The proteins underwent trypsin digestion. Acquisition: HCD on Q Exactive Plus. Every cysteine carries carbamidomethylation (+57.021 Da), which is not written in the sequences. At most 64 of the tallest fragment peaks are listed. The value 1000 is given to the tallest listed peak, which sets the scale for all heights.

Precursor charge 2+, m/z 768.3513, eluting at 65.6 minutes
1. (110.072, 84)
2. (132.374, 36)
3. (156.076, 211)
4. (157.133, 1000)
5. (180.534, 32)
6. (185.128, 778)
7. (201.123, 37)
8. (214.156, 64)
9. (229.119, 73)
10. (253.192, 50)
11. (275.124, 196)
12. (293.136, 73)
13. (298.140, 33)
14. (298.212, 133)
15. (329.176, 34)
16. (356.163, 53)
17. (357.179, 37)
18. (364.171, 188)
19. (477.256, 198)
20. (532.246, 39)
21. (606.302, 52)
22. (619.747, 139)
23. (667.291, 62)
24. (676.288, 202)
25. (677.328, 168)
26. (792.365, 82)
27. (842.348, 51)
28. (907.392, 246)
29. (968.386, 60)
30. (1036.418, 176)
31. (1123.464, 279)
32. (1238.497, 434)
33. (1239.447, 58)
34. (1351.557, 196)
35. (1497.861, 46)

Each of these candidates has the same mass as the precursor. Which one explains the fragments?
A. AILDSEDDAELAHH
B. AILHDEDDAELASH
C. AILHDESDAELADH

(A)

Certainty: almost certain, 99%
Interpreted peaks: 110.072 imm(H); 156.076 y1; 157.133 a2; 185.128 b2; 201.123 internal LD-CO; 229.119 internal LD; 275.124 y2-H2O; 293.136 y2; 298.212 b3; 364.171 y3; 477.256 y4; 606.302 y5; 619.747 y11++; 667.291 y12-H2O++; 676.288 y12++; 677.328 y6; 792.365 y7; 907.392 y8; 1036.418 y9; 1123.464 y10; 1238.497 y11; 1351.557 y12